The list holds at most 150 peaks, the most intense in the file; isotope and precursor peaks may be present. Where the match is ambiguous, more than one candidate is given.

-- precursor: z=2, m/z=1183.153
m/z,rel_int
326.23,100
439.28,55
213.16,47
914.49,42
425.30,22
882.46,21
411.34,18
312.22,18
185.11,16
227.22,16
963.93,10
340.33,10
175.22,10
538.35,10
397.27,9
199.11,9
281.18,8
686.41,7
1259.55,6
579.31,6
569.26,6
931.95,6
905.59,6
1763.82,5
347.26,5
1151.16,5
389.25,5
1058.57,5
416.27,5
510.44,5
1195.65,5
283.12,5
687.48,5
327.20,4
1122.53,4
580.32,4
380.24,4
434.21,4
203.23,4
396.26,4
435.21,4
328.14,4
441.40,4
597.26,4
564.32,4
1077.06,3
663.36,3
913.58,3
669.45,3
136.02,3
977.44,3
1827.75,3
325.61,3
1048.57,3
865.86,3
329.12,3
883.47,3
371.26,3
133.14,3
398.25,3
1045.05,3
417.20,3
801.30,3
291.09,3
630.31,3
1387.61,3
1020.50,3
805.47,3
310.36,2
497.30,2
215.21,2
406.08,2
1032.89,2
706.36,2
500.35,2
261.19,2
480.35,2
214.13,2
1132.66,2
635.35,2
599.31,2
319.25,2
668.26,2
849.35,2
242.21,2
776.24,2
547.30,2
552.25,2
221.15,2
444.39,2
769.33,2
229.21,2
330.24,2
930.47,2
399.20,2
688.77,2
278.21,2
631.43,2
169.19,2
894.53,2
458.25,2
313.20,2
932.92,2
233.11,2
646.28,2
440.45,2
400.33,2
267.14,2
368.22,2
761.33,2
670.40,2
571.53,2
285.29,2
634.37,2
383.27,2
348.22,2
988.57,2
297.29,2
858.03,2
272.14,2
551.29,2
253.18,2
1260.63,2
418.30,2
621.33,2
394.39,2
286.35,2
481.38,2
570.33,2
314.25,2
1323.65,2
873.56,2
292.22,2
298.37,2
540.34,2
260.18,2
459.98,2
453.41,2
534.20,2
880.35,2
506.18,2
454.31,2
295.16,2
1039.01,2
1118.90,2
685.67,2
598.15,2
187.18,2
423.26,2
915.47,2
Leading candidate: VLIIVPETLQHQW(diox)LVEM(ox)LR
Est. probability: 90%
Runners-up: -
Modified residues: dioxidation on W13 and oxidation on M17; Formula: C108H177N27O30S; Theoretical neutral mass: 2364.2875 Da; Matched intensity: 46%; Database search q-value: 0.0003
Interpreted peaks: 175.22 = y_1, 185.11 = a_2, 213.16 = b_2, 326.23 = b_3, 411.34 = a_4, 435.21 = y_3, 439.28 = b_4, 440.45 = b_4 M+1, 510.44 = a_5, 538.35 = b_5, 547.30 = y_4-NH3, 564.32 = y_4, 630.31 = y_9++, 635.35 = b_6, 663.36 = y_5, 865.86 = y_13++, 914.49 = y_14++, 963.93 = y_15++, 977.44 = y_7-NH3, 1020.50 = y_16++, 1077.06 = y_17++, 1122.53 = y_8, 1259.55 = y_9, 1260.63 = y_9 M+1, 1387.61 = y_10

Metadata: The sample: organism: Salmonella enterica serovar Typhimurium; material: cells; medium: M9CA medium with glucose. Proteins were subjected to digestion with trypsin. Measured on Orbitrap Fusion Lumos. Expect fragment mass errors of up to 0.5 m/z.